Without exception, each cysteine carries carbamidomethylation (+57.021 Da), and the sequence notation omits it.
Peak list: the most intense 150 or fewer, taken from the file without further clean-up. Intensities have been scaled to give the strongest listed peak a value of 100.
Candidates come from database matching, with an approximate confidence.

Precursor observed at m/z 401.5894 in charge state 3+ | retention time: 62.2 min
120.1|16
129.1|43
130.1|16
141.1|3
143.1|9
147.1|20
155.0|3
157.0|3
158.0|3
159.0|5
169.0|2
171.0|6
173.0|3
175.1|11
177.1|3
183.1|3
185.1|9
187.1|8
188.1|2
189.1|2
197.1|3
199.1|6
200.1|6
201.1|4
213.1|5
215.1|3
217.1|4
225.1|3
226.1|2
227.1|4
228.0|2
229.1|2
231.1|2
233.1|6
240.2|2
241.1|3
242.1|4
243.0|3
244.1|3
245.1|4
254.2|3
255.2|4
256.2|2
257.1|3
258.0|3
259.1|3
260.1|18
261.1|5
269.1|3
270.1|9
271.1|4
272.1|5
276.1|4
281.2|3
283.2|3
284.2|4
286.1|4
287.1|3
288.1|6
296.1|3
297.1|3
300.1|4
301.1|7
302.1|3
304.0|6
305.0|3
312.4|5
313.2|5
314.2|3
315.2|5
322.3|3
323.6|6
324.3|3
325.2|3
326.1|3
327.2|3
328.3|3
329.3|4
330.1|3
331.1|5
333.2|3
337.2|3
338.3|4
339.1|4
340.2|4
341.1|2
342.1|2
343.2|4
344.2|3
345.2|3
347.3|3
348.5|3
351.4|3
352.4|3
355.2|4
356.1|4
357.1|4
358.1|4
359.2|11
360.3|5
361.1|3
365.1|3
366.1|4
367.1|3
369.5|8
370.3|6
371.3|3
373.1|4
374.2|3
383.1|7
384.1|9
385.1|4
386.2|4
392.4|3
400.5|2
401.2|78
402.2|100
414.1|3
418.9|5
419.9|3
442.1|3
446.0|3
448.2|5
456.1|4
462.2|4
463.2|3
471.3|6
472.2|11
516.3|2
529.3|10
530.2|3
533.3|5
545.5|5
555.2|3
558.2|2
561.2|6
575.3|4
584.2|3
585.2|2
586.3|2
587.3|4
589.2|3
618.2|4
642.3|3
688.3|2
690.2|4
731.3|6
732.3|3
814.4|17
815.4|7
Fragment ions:
y1+ +K	147.1
y2+ +L	260.1
y3+ +V	359.2
y5+ +GL	529.3
y6+ +L	642.3
y8+ +GD	814.4
y10++ +FK	545.5
b5+	561.2
b7+ +LG	731.3
b7++	366.1
y1-H2O+	129.1
y2-H2O+	242.1
a2+	233.1
y4+ or b9++	472.2
F immonium	120.1
y5+ 13C	530.2
b7+ 13C	732.3
y8+ 13C	815.4
Peptide candidates:
* LFKGDLGLVLK (0.99)
Molecular formula: C58H99N13O14
Monoisotopic mass: 1201.7434 Da
Error: +2.4 ppm
Bond coverage: 8 of 10
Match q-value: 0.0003
Protein's organism: Exaiptasia diaphana
Neutral mass: 1201.746 Da
Residues the ladder does not order: F2-K3, G4-D5

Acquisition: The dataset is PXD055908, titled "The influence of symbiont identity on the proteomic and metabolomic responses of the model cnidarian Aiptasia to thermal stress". Origin (species): Exaiptasia diaphana. Conditions of this sample: material: host tissue fraction (symbionts removed). Digested with trypsin. The instrument was Orbitrap Fusion Lumos, and the fragmentation method was HCD. Fragment tolerance: 0.5 m/z.